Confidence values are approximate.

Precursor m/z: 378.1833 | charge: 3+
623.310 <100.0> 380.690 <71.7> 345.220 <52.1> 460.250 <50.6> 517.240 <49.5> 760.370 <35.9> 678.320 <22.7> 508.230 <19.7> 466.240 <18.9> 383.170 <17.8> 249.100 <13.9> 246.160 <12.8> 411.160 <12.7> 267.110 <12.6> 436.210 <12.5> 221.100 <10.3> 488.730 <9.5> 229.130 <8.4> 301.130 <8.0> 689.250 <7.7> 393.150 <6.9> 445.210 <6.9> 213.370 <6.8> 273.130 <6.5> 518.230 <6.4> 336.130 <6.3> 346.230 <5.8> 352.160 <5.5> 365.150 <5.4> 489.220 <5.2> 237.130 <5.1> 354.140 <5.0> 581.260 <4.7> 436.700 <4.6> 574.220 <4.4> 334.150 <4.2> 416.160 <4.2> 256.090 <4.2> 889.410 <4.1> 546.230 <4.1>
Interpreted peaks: 246.160 -> y2+ +AR | 345.220 -> y3+ +V | 460.250 -> y4+ +D | 623.310 -> y5+ +Y | 760.370 -> y6+ +H | 380.690 -> y6++ | 889.410 -> y7+ +E | 445.210 -> y7++ | 488.730 -> y8++ +S | 517.240 -> y9++ +G | 229.130 -> y2-NH3+ | 436.210 -> y7-H2O++ | 436.700 -> y7-NH3++ | 508.230 -> y9-H2O++ | 267.110 -> int EH | 301.130 -> int HY | 336.130 -> int SEH-H2O | 354.140 -> int SEH | 411.160 -> int GSEH
Candidate: VGSEHYDVAR, 0.99
Modifications: none
Calculated monoisotopic mass: 1131.5309 Da
Precursor mass error: -2.5 ppm
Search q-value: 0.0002
Measured neutral mass: 1131.528 Da
Stretches of unproven order: A9-R10

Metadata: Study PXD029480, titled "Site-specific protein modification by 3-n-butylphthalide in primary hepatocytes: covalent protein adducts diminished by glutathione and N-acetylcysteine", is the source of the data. The sample under study is from Rattus norvegicus. The proteins had been digested by trypsin. MS used: Q Exactive HF-X.